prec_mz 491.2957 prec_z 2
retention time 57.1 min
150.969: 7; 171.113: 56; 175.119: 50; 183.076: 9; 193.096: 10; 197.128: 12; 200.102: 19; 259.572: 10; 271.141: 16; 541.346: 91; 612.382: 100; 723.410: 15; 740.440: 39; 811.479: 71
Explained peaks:
y1: 175.119
y5: 541.346
y6: 612.382
y7: 740.440
y8: 811.479
b2: 171.113
y7-NH3: 723.410
int. AQ: 200.102
int. AAQ: 271.141
Putative IDs: {"VAAQAPLGVR": "99%"}
Modifications: none
Molecular formula: C43H76N14O12
Explained intensity: 90%
Organism: Pseudomonas aeruginosa
Observed mass: 980.577 Da
Residues the ladder does not order: V1-A2, P6-V9

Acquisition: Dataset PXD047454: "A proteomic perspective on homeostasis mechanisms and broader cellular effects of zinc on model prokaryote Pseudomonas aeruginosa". The sample was prepared from Pseudomonas aeruginosa PAO1. Sample conditions: material: cells; medium: M9 minimal medium; time: 16 h (mid-log phase). For digestion, trypsin was used. Instrument | Q Exactive.